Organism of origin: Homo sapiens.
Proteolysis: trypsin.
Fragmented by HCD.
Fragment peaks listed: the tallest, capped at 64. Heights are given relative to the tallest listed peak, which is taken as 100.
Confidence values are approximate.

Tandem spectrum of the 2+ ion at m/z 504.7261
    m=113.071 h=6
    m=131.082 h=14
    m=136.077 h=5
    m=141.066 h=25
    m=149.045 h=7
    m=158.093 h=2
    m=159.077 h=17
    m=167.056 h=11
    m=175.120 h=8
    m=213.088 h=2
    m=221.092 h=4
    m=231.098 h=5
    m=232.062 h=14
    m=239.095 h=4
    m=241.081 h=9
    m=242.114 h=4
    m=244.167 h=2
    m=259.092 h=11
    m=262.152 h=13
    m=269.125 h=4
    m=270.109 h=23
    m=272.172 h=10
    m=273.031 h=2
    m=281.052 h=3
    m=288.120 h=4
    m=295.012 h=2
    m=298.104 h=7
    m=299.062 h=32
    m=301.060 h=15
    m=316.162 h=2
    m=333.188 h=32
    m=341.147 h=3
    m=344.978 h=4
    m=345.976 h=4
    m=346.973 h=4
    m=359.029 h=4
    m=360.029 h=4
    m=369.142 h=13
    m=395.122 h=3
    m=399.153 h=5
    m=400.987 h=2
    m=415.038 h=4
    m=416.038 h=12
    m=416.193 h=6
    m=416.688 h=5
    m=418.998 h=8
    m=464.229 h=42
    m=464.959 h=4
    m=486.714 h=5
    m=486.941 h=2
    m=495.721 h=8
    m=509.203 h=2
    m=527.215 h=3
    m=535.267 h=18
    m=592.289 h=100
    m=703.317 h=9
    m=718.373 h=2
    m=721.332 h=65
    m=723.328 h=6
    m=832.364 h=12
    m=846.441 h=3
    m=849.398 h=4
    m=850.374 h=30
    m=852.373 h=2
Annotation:
m/z 175.120: y1 +R
m/z 262.152: y2 +S
m/z 333.188: y3 +A
m/z 464.229: y4 +M
m/z 535.267: y5 +A
m/z 592.289: y6 +G
m/z 721.332: y7 +E
m/z 850.374: y8 +Q(deam)
m/z 159.077: b2 +GT
m/z 288.120: b3 +Q(deam)
m/z 158.093: y1-NH3
m/z 316.162: y3-NH3
m/z 703.317: y7-H2O
m/z 832.364: y8-H2O
m/z 416.688: y8-H2O^2
m/z 141.066: b2-H2O
m/z 270.109: b3-H2O
m/z 399.153: b4-H2O
m/z 527.215: b6-H2O
m/z 131.082: a2
m/z 495.721: p-H2O^2
m/z 213.088: internal-TQ(deam)-H2O
m/z 231.098: internal-TQ(deam)
m/z 241.081: internal-Q(deam)E-H2O
m/z 259.092: internal-Q(deam)E
Match: GTQ(deam)EGAMASR
Assignment confidence: 99%
Modifications: deamidation on Q3
Molecular formula: C38H65N13O17S
Precursor mass error: +3.4 ppm
Matched intensity: 67%
Bond coverage: 8 of 9